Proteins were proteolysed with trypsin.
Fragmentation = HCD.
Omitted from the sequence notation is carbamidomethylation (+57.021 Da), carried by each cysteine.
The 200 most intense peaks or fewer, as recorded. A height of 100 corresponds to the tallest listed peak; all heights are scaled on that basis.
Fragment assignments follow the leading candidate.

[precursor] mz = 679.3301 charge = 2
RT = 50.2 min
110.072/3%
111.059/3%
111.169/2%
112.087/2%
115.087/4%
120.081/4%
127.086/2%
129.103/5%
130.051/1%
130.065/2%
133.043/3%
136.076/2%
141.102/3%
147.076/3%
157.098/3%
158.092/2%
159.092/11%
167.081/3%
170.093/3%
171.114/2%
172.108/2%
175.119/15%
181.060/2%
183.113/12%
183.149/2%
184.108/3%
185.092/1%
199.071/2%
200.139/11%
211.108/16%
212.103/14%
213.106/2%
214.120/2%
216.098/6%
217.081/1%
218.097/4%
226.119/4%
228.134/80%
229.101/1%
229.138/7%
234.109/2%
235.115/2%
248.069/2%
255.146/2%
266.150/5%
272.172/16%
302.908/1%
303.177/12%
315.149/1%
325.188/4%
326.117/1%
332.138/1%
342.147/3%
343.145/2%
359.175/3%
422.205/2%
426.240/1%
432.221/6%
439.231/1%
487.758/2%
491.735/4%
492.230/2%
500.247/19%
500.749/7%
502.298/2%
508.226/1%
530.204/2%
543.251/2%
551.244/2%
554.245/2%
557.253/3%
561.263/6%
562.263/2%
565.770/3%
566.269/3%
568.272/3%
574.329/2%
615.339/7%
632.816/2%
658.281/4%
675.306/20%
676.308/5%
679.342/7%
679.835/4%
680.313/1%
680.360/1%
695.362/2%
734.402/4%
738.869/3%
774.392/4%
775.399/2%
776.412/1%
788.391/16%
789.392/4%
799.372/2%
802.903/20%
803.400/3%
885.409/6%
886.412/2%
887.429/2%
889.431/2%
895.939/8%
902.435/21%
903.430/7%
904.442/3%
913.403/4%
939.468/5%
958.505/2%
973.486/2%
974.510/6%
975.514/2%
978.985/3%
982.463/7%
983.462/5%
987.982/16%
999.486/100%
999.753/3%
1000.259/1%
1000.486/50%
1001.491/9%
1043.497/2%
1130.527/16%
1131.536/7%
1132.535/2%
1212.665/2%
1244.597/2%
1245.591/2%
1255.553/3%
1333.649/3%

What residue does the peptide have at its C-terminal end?
That is arginine (R).

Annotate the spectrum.
175.119 is y1 +R, 303.177 is y2 +Q, 432.221 is y3 +E, 561.263 is y4 +E, 675.306 is y5 +N, 788.391 is y6 +L, 902.435 is y7 +N, 999.486 is y8 +P, 500.247 is y8++, 1130.527 is y9 +M, 565.770 is y9++, 228.134 is b2 +LN, 359.175 is b3 +M, 158.092 is y1-NH3, 543.251 is y4-H2O, 658.281 is y5-NH3, 885.409 is y7-NH3, 982.463 is y8-NH3, 491.735 is y8-NH3++, 557.253 is y9-NH3++, 211.108 is b2-NH3, 342.147 is b3-NH3, 200.139 is a2, 184.108 is int PN-CO, 212.103 is int PN, 229.101 is int MP, 325.188 is int PNL, 343.145 is int NMP, 439.231 is int PNLN, 568.272 is int PNLNE, 112.087 is immonium R-NH3, 213.106 is int PN M+1, 229.138 is b2 M+1, 500.749 is y8++ M+1, 562.263 is y4 M+1, 566.269 is y9++ M+1, 676.308 is y5 M+1, 789.392 is y6 M+1, 886.412 is y7-NH3 M+1, 983.462 is y8-NH3 M+1, 1000.486 is y8 M+1, 1001.491 is y8 M+2, 1131.536 is y9 M+1, 1132.535 is y9 M+2

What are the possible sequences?
LNMPNLNEEQR
Reliability: 99%

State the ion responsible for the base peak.
The signal at m/z 999.486 corresponds to y8, namely the last 8 residues (PNLNEEQR), charge 1+.

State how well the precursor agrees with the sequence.
Taking 679.3301 as the calculated m/z, the error equals 0.0 ppm.

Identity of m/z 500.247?
Identity of m/z 500.247: y8++ - the last 8 residues (PNLNEEQR), charge 2+.

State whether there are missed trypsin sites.
The peptide contains none.